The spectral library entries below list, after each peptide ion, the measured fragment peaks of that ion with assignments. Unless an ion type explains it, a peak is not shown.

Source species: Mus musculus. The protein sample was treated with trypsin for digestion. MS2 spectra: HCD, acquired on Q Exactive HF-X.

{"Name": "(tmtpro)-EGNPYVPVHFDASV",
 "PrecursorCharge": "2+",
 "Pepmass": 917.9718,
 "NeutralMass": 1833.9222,
 "peaks": {"110.07": [100.0, "immonium H"], "120.08": [9.2, "immonium F"], "136.08": [3.7, "immonium Y"], "159.08": [3.2, "int(AS)"], "169.13": [8.0, "int(VP-CO)"], "197.13": [4.6, "int(VP)"], "233.13": [5.6, "int(PY-CO)"], "237.13": [5.2, "int(VH)"], "257.14": [9.3, "int(HF-CO)"], "261.12": [3.9, "int(PY)"], "263.10": [3.9, "int(FD)"], "285.14": [21.8, "int(HF)"], "305.21": [5.6, "whole tag"], "334.14": [3.9, "int(FDA)"], "334.19": [23.3, "int(PVH)"], "400.16": [19.5, "int(HFD)"], "434.26": [12.5, "b1"], "471.20": [7.0, "int(HFDA)"], "481.26": [6.4, "int(PVHF)"], "491.28": [6.1, "b2"], "577.33": [5.2, "a3"], "596.28": [17.9, "int(PVHFD)"], "605.32": [71.9, "b3"], "649.35": [4.8, "b9 2+"], "657.30": [4.8, "y6-H2O"], "667.32": [11.7, "int(PVHFDA)"], "675.31": [19.4, "y6"], "702.38": [7.9, "b4"], "780.40": [10.6, "b11 2+"], "837.44": [23.1, "a5"], "848.41": [3.0, "b5-NH3"], "853.42": [3.2, "y8-H2O"], "865.44": [54.8, "b5"], "871.43": [20.0, "y8"], "936.51": [14.6, "a6"], "964.51": [73.8, "b6"], "1160.63": [18.8, "b8"]}}
Estimated confidence: confident, 99%

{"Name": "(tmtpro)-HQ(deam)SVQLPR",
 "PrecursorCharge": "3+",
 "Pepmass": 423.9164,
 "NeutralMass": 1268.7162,
 "peaks": {"110.07": [100.0, "immonium H"], "112.09": [18.1, "immonium R-NH3"], "157.11": [6.0, "y1-H2O"], "158.09": [15.1, "y1-NH3"], "159.11": [18.4, "int(SV-CO)"], "169.10": [6.7, "int(SV-H2O)"], "175.12": [66.0, "y1"], "187.11": [8.5, "int(SV)"], "221.64": [55.0, "b1 2+"], "228.14": [11.6, "int(VQ)"], "255.15": [76.0, "y2-NH3"], "272.17": [49.9, "y2"], "286.16": [40.4, "b2 2+"], "305.22": [27.2, "whole tag"], "315.17": [12.8, "int(SVQ)"], "320.67": [52.1, "b3-H2O 2+"], "329.68": [45.8, "b3 2+"], "368.23": [8.5, "y3-NH3"], "385.26": [31.3, "y3"], "414.28": [26.2, "a1"], "442.28": [78.2, "b1"], "495.31": [13.9, "y4-H2O"], "496.29": [29.1, "y4-NH3"], "513.32": [70.9, "y4"], "571.32": [9.8, "b2"], "612.39": [31.1, "y5"], "640.34": [5.6, "b3-H2O"], "658.35": [13.2, "b3"], "699.42": [50.9, "y6"], "810.45": [8.9, "y7-H2O"], "828.46": [25.9, "y7"]}}
Estimated confidence: confident, 99%

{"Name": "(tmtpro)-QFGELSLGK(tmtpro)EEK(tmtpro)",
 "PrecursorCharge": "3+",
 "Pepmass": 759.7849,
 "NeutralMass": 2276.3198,
 "peaks": {"120.08": [29.6, "immonium F"], "305.21": [81.4, "whole tag"], "405.28": [17.1, "a1"], "433.27": [83.3, "b1"], "451.32": [100.0, "y1"], "580.34": [18.9, "b2"], "580.37": [20.9, "y2"], "599.87": [29.1, "y5 2+"], "637.36": [16.1, "b3"], "656.41": [19.2, "y6 2+"], "699.93": [16.4, "y7 2+"], "709.41": [32.9, "y3"], "756.47": [17.5, "y8 2+"], "766.40": [54.1, "b4"], "849.49": [24.7, "b10 2+"], "879.49": [42.5, "b5"], "923.03": [41.7, "y11 2+"], "966.52": [34.3, "b6"], "1051.61": [16.5, "a7"], "1079.61": [14.9, "b7"], "1141.71": [13.4, "y4"], "1198.72": [25.9, "y5"]}}
Estimated confidence: confident, 99%

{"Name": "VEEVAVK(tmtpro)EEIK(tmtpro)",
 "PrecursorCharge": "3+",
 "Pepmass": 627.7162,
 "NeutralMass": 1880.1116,
 "peaks": {"143.12": [10.5, "int(VA-CO)"], "171.11": [15.6, "int(VA)"], "201.12": [70.2, "a2"], "211.11": [3.9, "b2-H2O"], "229.12": [100.0, "b2"], "231.10": [3.7, "int(EE-CO)"], "241.08": [7.6, "int(EE-H2O)"], "259.09": [25.7, "int(EE)"], "270.18": [4.0, "int(VAV)"], "282.15": [5.4, "int(EVA-H2O)"], "300.16": [11.3, "int(EVA)"], "305.22": [20.7, "whole tag"], "340.15": [15.1, "b3-H2O"], "358.16": [62.3, "b3"], "399.23": [5.2, "int(EVAV)"], "429.20": [16.8, "int(EEVA)"], "429.24": [5.6, "a4"], "451.32": [58.8, "y1"], "457.23": [7.3, "b4"], "500.27": [3.7, "a5"], "528.27": [7.7, "b5"], "532.38": [9.5, "int(VK(tmtpro))"], "562.36": [11.4, "int(K(tmtpro)E)"], "564.41": [40.4, "y2"], "603.42": [15.9, "int(AVK(tmtpro))"], "661.43": [6.6, "int(VK(tmtpro)E)"], "675.44": [4.6, "y3-H2O"], "677.44": [14.5, "y6 2+"], "691.40": [11.5, "int(K(tmtpro)EE)"], "693.45": [17.1, "y3"], "702.49": [3.7, "int(VAVK(tmtpro))"], "712.96": [19.7, "y7 2+"], "732.46": [7.9, "int(AVK(tmtpro)E)"], "762.49": [4.8, "y8 2+"], "790.47": [9.6, "int(VK(tmtpro)EE)"], "804.49": [7.3, "y4-H2O"], "822.50": [21.9, "y4"], "827.01": [3.9, "y9 2+"]}}
Estimated confidence: confident, 99%